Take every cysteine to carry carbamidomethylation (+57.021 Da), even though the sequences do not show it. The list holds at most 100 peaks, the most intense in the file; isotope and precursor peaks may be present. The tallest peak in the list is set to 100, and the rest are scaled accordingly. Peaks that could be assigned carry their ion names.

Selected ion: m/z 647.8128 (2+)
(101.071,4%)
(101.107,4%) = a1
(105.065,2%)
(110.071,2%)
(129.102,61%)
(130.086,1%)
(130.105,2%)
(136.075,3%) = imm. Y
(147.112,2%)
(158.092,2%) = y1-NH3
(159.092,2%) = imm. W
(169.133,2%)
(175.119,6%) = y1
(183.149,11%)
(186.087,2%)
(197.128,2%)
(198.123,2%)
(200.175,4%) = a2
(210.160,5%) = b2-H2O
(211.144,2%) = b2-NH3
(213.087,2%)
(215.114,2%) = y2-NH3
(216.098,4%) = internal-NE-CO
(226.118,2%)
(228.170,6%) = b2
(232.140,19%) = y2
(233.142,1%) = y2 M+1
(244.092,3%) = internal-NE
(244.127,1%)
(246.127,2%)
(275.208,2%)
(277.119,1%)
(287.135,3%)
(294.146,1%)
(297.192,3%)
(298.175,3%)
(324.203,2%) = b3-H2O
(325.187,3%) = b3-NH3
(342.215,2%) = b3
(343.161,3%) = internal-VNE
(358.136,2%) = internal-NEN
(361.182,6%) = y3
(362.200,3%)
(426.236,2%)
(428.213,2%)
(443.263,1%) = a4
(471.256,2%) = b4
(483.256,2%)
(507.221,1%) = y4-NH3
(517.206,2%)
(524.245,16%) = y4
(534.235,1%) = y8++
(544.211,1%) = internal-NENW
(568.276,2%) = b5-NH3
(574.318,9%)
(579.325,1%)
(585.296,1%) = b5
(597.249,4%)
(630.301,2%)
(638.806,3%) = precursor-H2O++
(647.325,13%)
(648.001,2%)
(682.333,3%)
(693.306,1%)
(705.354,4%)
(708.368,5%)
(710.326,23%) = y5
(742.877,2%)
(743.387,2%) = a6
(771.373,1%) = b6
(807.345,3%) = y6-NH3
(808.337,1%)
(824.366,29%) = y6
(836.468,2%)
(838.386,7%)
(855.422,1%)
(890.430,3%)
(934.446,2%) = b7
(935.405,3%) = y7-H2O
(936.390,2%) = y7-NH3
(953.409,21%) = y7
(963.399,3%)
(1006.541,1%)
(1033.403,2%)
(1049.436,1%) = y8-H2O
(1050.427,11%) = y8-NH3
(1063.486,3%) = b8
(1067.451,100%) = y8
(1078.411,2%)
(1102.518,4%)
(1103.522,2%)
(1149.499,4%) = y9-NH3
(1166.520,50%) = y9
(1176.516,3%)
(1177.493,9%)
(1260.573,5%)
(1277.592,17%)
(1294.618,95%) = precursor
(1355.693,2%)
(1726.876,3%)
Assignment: KVNENWYEGR [99%]
Calculated mass: 1293.6102 Da; Bond coverage: 9 of 9; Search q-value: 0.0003; Order not fixed by the main ion series: none

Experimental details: Digested with trypsin. The peptides were measured on Orbitrap Fusion Lumos.